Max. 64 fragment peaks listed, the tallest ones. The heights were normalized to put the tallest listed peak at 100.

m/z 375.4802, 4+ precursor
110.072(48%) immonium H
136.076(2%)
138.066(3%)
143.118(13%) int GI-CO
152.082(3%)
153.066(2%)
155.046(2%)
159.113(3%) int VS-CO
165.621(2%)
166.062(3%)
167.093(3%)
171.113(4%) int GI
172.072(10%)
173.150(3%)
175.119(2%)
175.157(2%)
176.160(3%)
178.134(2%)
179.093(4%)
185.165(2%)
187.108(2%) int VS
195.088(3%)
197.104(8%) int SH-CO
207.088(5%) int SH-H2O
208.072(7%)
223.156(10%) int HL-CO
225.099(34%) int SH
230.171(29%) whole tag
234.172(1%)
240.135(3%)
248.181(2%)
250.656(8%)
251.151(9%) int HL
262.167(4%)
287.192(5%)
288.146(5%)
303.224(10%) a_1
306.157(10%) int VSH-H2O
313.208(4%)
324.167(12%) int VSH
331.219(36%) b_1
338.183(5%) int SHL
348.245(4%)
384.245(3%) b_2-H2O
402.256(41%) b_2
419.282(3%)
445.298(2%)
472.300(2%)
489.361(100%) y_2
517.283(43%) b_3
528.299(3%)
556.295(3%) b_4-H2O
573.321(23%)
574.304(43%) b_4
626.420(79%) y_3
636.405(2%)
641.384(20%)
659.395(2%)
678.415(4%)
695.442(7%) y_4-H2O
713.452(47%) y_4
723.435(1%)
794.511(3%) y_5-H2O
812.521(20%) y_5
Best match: (tmt)-TADGIVSHLK(tmt) (confidence 0.99)
Chemical formula: C61[13C]8H117N15[15N]2O19
Calculated mass: 1497.8921 Da
Matched intensity: 80%
Backbone bonds with an ion: 8 of 9
Protein match: Protein disulfide-isomerase A3 (PDIA3, P30101)
Organism: Homo sapiens
Measured neutral mass: 1497.892 Da
Order not fixed by the main ion series: L9-K10

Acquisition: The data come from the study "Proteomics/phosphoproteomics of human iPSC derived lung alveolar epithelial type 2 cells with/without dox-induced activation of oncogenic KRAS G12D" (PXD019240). Derived from Homo sapiens. Sample details: strain: iPSC line with NKX2-1 GFP and SFTPC tdTomato reporters; material: iPSC-derived alveolar epithelial type 2 cells; genotype: doxycycline-inducible KRAS G12D in AAVS1; extract: whole proteome; tmt mix: doxycycline vs vehicle. Proteins were proteolysed with trypsin. Mass spectrometer used: Q Exactive HF-X. Where isotope peaks gave a fragment's charge, it was converted to its singly charged m/z.